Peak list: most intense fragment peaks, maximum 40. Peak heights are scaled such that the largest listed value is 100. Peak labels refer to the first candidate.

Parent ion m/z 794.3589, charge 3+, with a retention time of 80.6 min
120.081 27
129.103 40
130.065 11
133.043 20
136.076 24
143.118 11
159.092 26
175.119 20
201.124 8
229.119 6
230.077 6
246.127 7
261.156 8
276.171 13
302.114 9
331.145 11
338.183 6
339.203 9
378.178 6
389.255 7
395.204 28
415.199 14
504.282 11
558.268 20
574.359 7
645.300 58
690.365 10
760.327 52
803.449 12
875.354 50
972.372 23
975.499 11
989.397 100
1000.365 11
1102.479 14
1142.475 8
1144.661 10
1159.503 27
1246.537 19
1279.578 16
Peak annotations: y8 (989.40), y5 (645.30), y6 (760.33), y7 (875.35), y3 (395.20), imm(F) (120.08), y10 (1159.50), imm(W) (159.09), imm(Y) (136.08), y8-NH3 (972.37), imm(C(cam)) (133.04), y4 (558.27), y1 (175.12), y11 (1246.54), b11 (1279.58), y9 (1102.48), int(LDW) (415.20), b2 (276.17), b6 (803.45), b8 (975.50), b4 (504.28), b5 (690.37), int(DW) (302.11), y10-NH3 (1142.48), int(LD-CO) (201.12), b3 (389.26), int(LD) (229.12), y3-NH3 (378.18), int(ND) (230.08), y2 (338.18)
Hits:
- FKLDWLGN(+0.98)C(+57.02)SGLNDDSYGYR [strong, 95%]
Error: +5.0 ppm
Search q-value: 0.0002
Precursor neutral mass: 2380.055 Da
Residues the ladder does not order: F1-K2, G7-N8

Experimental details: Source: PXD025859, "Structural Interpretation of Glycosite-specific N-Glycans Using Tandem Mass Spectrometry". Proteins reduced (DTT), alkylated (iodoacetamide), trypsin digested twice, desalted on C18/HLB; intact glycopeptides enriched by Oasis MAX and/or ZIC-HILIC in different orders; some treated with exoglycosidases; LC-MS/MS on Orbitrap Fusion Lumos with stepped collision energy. Experimental condition: organism: Mus musculus; material: brain; treatment: hexosaminidase. Enzyme: trypsin. Run on Orbitrap Fusion Lumos, fragmented with HCD.